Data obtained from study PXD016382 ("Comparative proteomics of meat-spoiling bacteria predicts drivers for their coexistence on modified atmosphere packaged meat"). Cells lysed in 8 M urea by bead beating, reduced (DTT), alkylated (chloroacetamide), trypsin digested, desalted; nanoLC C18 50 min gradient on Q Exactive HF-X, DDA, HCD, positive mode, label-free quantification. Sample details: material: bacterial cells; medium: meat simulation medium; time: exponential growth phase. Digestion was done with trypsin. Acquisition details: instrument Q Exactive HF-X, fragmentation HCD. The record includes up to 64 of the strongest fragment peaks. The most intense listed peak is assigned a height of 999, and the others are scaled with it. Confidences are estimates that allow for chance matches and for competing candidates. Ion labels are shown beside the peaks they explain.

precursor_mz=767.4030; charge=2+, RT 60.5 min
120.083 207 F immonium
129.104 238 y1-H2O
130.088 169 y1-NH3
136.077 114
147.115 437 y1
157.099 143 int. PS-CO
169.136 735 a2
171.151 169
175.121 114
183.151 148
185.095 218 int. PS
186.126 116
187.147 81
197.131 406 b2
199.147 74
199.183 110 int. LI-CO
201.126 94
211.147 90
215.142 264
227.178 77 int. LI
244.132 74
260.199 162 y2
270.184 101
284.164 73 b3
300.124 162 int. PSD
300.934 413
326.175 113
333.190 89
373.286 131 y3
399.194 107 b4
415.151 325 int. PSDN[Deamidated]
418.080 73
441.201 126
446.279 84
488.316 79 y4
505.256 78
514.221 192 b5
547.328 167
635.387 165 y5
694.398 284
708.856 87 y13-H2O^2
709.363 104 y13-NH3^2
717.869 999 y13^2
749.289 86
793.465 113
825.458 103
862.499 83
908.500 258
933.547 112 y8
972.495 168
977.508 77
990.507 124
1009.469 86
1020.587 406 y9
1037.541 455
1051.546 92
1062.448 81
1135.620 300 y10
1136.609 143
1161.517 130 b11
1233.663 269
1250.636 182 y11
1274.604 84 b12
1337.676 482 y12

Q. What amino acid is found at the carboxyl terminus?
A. Lysine, written K.

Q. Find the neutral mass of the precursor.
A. Result 1532.791 Da; calc: (m/z − 1.00728) × 2.

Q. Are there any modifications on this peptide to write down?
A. Yes. To be listed: deamidation on N5.

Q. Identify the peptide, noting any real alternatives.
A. {"VPSDN[Deamidated]SANLFDLIK": "99%"}

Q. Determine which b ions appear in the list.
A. b2, b3, b4, b5, b11 and b12.

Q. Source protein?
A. PTS system mannose-specific EIIAB component (C122C_1463, A0ABP2B7J4, Leuconostoc gasicomitatum), residues 298 to 311; number of other genes with the same peptide: 1.